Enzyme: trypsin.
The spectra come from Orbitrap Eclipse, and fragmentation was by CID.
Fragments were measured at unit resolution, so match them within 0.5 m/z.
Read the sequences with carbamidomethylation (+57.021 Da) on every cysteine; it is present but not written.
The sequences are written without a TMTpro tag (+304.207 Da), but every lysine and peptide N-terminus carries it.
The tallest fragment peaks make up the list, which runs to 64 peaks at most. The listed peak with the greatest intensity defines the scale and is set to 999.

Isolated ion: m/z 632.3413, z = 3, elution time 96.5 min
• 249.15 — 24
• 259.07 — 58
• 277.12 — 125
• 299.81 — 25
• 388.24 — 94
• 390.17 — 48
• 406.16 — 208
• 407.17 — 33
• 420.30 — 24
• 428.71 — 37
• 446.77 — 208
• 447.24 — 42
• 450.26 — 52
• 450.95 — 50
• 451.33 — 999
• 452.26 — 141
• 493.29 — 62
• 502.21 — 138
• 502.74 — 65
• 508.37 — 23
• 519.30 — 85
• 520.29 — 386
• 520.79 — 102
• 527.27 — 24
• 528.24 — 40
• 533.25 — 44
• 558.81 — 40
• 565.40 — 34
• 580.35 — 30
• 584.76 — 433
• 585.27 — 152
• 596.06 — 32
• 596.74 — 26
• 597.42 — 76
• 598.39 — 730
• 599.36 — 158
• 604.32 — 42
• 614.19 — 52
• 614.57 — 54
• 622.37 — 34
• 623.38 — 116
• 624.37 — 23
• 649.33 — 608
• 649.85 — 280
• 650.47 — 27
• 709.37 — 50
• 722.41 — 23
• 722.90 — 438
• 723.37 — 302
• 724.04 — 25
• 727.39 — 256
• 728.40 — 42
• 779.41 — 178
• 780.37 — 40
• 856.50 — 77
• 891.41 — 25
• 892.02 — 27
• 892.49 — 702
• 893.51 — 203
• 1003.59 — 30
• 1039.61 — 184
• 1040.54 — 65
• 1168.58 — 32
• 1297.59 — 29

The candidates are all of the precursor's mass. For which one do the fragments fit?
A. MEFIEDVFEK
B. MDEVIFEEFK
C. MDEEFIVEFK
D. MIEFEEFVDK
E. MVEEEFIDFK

MDEVIFEEFK (B). b and y ions that find a matching peak: 5 for A, 14 for B, 6 for C, 2 for D and 4 for E.

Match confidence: 98%
Assignments: y1 451.33, y2 598.39, b5 892.49, b8++ 649.33, b9++ 722.90, b7++ 584.76, b6++ 520.29, y3 727.39, b5++ 446.77, b5 13C 893.51, b6 1039.61, b4 779.41, y2 13C 599.36, y1 13C 452.26, y5++ 502.21, y4 856.50, b6 13C 1040.54, y5-H2O++ 493.29, y3-H2O 709.37, b2-H2O 533.25, y3 13C 728.40, y6++ 558.81, b4 13C 780.37, y4++ 428.71, b7 1168.58, y5 1003.59, y2-H2O 580.35, b8 1297.59, y2++ 299.81